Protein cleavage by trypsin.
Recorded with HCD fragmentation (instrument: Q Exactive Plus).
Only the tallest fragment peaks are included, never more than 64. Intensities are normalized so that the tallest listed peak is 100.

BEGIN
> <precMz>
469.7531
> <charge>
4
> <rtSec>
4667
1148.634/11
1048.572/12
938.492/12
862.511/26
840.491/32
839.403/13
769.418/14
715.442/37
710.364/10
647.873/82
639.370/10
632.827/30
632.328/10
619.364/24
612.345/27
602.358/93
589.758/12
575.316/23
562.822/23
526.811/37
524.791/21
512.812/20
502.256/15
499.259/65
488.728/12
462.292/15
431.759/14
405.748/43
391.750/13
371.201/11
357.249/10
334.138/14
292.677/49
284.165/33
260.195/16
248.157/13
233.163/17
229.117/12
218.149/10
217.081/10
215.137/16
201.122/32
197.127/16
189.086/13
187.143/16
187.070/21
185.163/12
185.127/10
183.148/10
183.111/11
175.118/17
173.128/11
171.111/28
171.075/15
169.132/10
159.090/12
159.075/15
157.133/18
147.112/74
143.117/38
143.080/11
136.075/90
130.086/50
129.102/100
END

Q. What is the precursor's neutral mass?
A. That works out to 1874.983 Da: (m/z − 1.00728) × 4.

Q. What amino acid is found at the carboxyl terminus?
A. K = lysine.

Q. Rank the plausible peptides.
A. GARVDLDTGEFIGERIK (almost certain)

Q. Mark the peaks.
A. [(147.11, "y1"), (260.20, "y2"), (602.36, "y5"), (715.44, "y6"), (862.51, "y7"), (431.76, "y7²⁺"), (1048.57, "y9"), (524.79, "y9²⁺"), (575.32, "y10²⁺"), (632.83, "y11²⁺"), (499.26, "b5"), (612.35, "b6"), (129.10, "y1-H2O"), (130.09, "y1-NH3"), (292.68, "y5-H2O²⁺"), (938.49, "parent²⁺"), (334.14, "int(GEF)"), (371.20, "int(RVD)")]